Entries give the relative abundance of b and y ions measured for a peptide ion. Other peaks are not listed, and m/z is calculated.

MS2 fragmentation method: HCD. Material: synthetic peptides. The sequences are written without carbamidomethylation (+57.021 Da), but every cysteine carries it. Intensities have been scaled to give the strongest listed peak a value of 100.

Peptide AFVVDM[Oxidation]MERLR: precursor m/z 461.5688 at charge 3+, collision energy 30
mz 175.12 intens 11.6 (y1),
mz 219.11 intens 47.7 (b2),
mz 222.66 intens 2.1 (y3²⁺),
mz 288.20 intens 2.4 (y2),
mz 318.18 intens 6.0 (b3),
mz 426.21 intens 26.3 (y6²⁺),
mz 444.30 intens 3.2 (y3),
mz 483.73 intens 25.0 (y7²⁺),
mz 533.26 intens 74.3 (y8²⁺),
mz 582.80 intens 100.0 (y9²⁺),
mz 656.33 intens 7.4 (y10²⁺)

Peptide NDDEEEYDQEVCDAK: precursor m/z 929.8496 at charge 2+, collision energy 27
mz 147.11 intens 7.3 (y1),
mz 218.15 intens 18.7 (y2),
mz 230.08 intens 43.6 (b2),
mz 333.18 intens 20.4 (y3),
mz 345.10 intens 26.5 (b3),
mz 474.15 intens 33.1 (b4),
mz 493.21 intens 71.3 (y4),
mz 592.28 intens 33.9 (y5),
mz 603.19 intens 22.0 (b5),
mz 721.32 intens 29.0 (y6),
mz 732.23 intens 20.5 (b6),
mz 849.38 intens 29.2 (y7),
mz 895.30 intens 8.2 (b7),
mz 964.40 intens 82.3 (y8),
mz 1010.32 intens 5.5 (b8),
mz 1127.47 intens 100.0 (y9),
mz 1138.38 intens 2.7 (b9),
mz 1256.51 intens 69.3 (y10),
mz 1267.42 intens 6.1 (b10),
mz 1366.49 intens 4.8 (b11),
mz 1385.55 intens 45.1 (y11),
mz 1514.60 intens 17.3 (y12),
mz 1629.62 intens 13.2 (y13)

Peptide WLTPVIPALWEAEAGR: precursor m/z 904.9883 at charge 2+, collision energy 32
mz 175.12 intens 0.8 (y1),
mz 232.14 intens 0.6 (y2),
mz 300.17 intens 17.2 (b2),
mz 303.18 intens 3.2 (y3),
mz 401.22 intens 11.2 (b3),
mz 432.22 intens 1.0 (y4),
mz 498.27 intens 0.3 (b4),
mz 503.26 intens 4.4 (y5),
mz 550.28 intens 7.7 (y10²⁺),
mz 597.34 intens 2.5 (b5),
mz 606.82 intens 3.9 (y11²⁺),
mz 632.30 intens 2.9 (y6),
mz 704.88 intens 2.3 (y13²⁺),
mz 710.42 intens 1.7 (b6),
mz 755.41 intens 0.6 (y14²⁺),
mz 818.38 intens 6.2 (y7),
mz 931.46 intens 3.5 (y8),
mz 1002.50 intens 3.5 (y9),
mz 1099.55 intens 100.0 (y10),
mz 1212.64 intens 12.3 (y11),
mz 1311.71 intens 4.8 (y12),
mz 1408.76 intens 39.8 (y13),
mz 1509.81 intens 10.0 (y14),
mz 1622.89 intens 0.9 (y15)

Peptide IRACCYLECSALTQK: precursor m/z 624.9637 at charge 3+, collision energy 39
mz 147.11 intens 100.0 (y1),
mz 275.17 intens 10.5 (y2),
mz 376.22 intens 28.7 (y3),
mz 404.21 intens 7.2 (y7²⁺),
mz 489.30 intens 13.0 (y4),
mz 501.26 intens 19.2 (b4),
mz 647.37 intens 9.8 (y6),
mz 661.29 intens 39.3 (b5),
mz 807.40 intens 16.6 (y7),
mz 824.35 intens 40.4 (b6),
mz 936.45 intens 13.2 (y8),
mz 937.44 intens 15.6 (b7),
mz 1066.48 intens 11.2 (b8)